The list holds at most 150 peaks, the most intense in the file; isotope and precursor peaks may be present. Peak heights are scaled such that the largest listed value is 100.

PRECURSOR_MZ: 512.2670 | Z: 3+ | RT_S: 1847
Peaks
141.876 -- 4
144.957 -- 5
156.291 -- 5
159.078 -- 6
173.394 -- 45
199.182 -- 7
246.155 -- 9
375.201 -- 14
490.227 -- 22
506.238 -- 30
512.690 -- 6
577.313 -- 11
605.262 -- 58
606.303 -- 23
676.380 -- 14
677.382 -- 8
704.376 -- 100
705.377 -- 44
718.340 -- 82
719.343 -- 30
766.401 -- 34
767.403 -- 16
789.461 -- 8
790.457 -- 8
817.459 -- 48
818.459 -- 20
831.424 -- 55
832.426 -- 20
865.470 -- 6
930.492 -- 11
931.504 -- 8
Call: RGEYVVLLDDQ(deam)AR, 98%
PTMs: deamidation on Q11
Elemental formula: C66H107N19O23
Theoretical neutral mass: 1533.7787 Da
Share of listed intensity explained: 70%
Bonds covered: 7 of 12
Protein match: Putative zinc ribbon domain protein (FEAC_15470, A0A0D8FU14)
Stretches of unproven order: R1-Y4, L8-D9, A12-R13
Fragment assignments: 246.155 = y2, 375.201 = y3, 490.227 = y4, 506.238 = b4, 676.380 = a6, 677.382 = a6 isotope, 704.376 = b6, 705.377 = b6 isotope, 718.340 = y6, 719.343 = y6 isotope, 789.461 = a7, 790.457 = a7 isotope, 817.459 = b7, 818.459 = b7 isotope, 831.424 = y7, 832.426 = y7 isotope, 930.492 = y8, 931.504 = y8 isotope

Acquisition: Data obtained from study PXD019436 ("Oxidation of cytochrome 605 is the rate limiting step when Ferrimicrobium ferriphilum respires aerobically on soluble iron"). Organism(s): Ferrimicrobium acidiphilum DSM 19497. The sample: run type: fraction series; strain: DSM 19497; material: cells; fraction: basic reverse phase fraction 05. Enzymatic digestion was performed using trypsin. MS/MS on Orbitrap Fusion, fragmentation by HCD.